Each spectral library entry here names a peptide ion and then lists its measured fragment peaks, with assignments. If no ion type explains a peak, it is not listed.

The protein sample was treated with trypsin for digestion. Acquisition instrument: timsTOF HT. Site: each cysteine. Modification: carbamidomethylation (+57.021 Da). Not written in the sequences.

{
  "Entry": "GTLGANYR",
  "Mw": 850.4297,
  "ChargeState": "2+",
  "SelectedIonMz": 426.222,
  "mz": [580.29, 693.37, 523.26, 452.23, 435.20, 563.25, 338.19, 321.15, 417.22],
  "I": [100, 33, 16, 7, 4, 3, 3, 2, 1],
  "assignment": ["y5", "y6", "y4", "y3", "y3-NH3", "y5-NH3", "y2", "y2-NH3", "parent-H2O++"]
}
Chance of being right: 99%

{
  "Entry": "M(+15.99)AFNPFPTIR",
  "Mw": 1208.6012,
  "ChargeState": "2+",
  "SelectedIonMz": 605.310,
  "mz": [730.43, 486.30, 844.47, 480.20, 991.54, 333.16, 573.31, 1062.57, 366.15],
  "I": [100, 46, 46, 29, 22, 18, 18, 15, 14],
  "assignment": ["y6", "y4", "y7", "b4", "y8", "internal AFN", "parent-CH4SO++", "y9", "b3"]
}
Chance of being right: 99%

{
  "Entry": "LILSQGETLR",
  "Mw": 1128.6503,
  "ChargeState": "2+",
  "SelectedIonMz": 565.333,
  "mz": [903.49, 790.40, 575.32, 703.37, 227.18, 686.35, 518.30, 452.25, 886.48, 389.25, 340.26, 885.47, 443.73, 773.38, 1016.57],
  "I": [100, 75, 30, 19, 12, 8, 5, 5, 5, 5, 4, 4, 3, 3, 3],
  "assignment": ["y8", "y7", "y5", "y6", "b2", "y6-NH3", "y4", "y8++", "y8-NH3", "y3", "b3", "y8-H2O", "y8-NH3++", "y7-NH3", "y9"]
}
Chance of being right: 99%